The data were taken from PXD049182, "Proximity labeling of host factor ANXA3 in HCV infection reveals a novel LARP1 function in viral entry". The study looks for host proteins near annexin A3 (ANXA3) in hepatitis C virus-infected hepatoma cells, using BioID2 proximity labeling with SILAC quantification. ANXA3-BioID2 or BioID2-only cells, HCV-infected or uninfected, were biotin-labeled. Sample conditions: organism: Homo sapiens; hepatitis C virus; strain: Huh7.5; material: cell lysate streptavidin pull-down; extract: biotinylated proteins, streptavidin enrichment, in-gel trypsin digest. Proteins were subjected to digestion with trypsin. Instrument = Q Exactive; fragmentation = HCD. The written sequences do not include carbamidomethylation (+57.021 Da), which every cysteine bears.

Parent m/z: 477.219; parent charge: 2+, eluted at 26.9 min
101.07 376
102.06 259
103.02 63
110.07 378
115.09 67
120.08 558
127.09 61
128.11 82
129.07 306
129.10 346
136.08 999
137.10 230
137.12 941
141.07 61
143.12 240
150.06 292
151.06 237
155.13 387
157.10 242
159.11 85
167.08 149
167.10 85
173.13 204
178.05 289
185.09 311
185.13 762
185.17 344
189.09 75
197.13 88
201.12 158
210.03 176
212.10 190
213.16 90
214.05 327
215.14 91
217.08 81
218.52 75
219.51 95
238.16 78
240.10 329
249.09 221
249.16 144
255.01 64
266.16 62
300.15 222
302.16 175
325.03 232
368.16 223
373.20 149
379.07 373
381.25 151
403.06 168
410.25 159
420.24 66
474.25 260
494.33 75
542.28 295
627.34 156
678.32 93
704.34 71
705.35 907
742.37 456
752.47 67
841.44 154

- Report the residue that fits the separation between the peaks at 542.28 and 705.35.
  The residue mass of tyrosine (Y) is 163.06, which matches the gap of 163.07.

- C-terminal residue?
  Arginine, symbol R.

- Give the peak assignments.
  - 185.13: y1 +R[Label:13C(6)15N(4)]
- 300.15: y2 +D
- 542.28: y4 +LE
- 705.35: y5 +Y
- 249.09: b2 +TM[Oxidation]
- 185.09: b2-CH4SO
- 102.06: immonium E
- 136.08: immonium Y

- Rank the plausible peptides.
  TM[Oxidation]YLEDR[Label:13C(6)15N(4)]
Probability: 0.98

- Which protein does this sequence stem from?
  Ras-related protein Rab-6A (RAB6A, P20340, Homo sapiens), residues 54 to 60; it is shared, with other genes numbering 1.